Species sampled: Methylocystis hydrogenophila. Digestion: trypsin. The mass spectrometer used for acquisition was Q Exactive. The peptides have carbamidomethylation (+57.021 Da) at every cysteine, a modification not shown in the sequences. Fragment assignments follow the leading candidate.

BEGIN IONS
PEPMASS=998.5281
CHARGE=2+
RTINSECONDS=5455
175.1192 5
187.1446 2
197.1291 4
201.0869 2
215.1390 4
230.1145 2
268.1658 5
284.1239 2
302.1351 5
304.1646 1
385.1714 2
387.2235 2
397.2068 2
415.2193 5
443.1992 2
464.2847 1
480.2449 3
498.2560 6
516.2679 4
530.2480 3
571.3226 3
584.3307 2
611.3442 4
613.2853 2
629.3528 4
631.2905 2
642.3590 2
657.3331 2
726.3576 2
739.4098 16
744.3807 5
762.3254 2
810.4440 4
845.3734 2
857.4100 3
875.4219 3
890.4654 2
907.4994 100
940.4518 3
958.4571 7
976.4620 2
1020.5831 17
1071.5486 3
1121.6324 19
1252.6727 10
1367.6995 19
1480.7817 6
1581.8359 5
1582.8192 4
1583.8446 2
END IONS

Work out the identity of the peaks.
175.1192 -> y_1; 304.1646 -> y_2; 571.3226 -> y_5; 642.3590 -> y_6; 739.4098 -> y_7; 810.4440 -> y_8; 907.4994 -> y_9; 1020.5831 -> y_10; 1121.6324 -> y_11; 1252.6727 -> y_12; 1367.6995 -> y_13; 1480.7817 -> y_14; 1581.8359 -> y_15; 215.1390 -> b_2; 415.2193 -> b_4; 516.2679 -> b_5; 629.3528 -> b_6; 744.3807 -> b_7; 875.4219 -> b_8; 976.4620 -> b_9; 890.4654 -> y_9-NH3; 197.1291 -> b_2-H2O; 268.1658 -> b_3-H2O; 397.2068 -> b_4-H2O; 498.2560 -> b_5-H2O; 611.3442 -> b_6-H2O; 857.4100 -> b_8-H2O; 958.4571 -> b_9-H2O; 1071.5486 -> b_10-H2O; 187.1446 -> a_2; 387.2235 -> a_4; 201.0869 -> int(AE); 284.1239 -> int(TAE-H2O); 302.1351 -> int(TAE)

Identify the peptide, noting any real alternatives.
LTAETLDMTLPAPAGPLER (99%)

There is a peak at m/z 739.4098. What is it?
m/z 739.4098 is y_7: the last 7 residues (PAGPLER), charge 1+.